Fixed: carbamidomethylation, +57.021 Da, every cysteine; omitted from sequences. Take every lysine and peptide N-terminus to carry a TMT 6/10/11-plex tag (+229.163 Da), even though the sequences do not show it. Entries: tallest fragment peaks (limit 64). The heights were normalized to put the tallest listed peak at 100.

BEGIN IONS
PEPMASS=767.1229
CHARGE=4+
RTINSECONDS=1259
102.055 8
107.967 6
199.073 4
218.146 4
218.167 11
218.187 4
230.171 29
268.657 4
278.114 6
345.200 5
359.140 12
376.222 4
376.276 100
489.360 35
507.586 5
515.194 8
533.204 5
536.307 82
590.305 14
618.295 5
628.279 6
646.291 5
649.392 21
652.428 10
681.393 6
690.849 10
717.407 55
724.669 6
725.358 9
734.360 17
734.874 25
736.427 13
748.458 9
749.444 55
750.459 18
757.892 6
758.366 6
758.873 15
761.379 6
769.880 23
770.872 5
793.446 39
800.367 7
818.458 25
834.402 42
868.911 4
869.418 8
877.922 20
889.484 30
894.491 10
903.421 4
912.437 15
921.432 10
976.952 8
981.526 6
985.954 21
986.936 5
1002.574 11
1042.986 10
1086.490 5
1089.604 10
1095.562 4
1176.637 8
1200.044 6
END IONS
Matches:
- DKTCTDSNSAESSENSTGSLCK - 99%
Molecular formula: C113[13C]12H208N31[15N]3O50S2
Monoisotopic mass: 3064.4534 Da
Precursor mass error: +3.0 ppm
Bond coverage: 16 of 21
Protein: Formin-binding protein 4 (Fnbp4, A6HN70)
Protein positions: 705-726
Taxon: Rattus norvegicus
Observed mass: 3064.462 Da
Stretches of unproven order: K2-D6, S7-N8
What each peak is:
mz,ion
376.276,y_1+
536.307,y_2+
268.657,y_2++
649.392,y_3+
736.427,y_4+
793.446,y_5+
894.491,y_6+
981.526,y_7+
1095.562,y_8+
345.200,b_1+
590.305,b_6++
690.849,b_8++
734.360,b_9++
769.880,b_10++
834.402,b_11++
877.922,b_12++
921.432,b_13++
985.954,b_14++
1042.986,b_15++
1086.490,b_16++
725.358,b_9-H2O++
868.911,b_12-H2O++
912.437,b_13-H2O++
976.952,b_14-H2O++
1200.044,b_19-H2O++
102.055,imm E
230.171,tag ion
869.418,b_12-H2O++ isotope

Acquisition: Organism(s): Rattus norvegicus. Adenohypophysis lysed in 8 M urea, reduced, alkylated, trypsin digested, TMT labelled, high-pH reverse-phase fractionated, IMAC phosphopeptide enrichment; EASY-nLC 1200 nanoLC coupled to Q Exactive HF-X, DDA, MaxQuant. Conditions of this sample: material: adenohypophysis; multiplexed conditions: negative control and GnRH (gonadorelin) treated. Protein cleavage by trypsin. Fragmentation by HCD.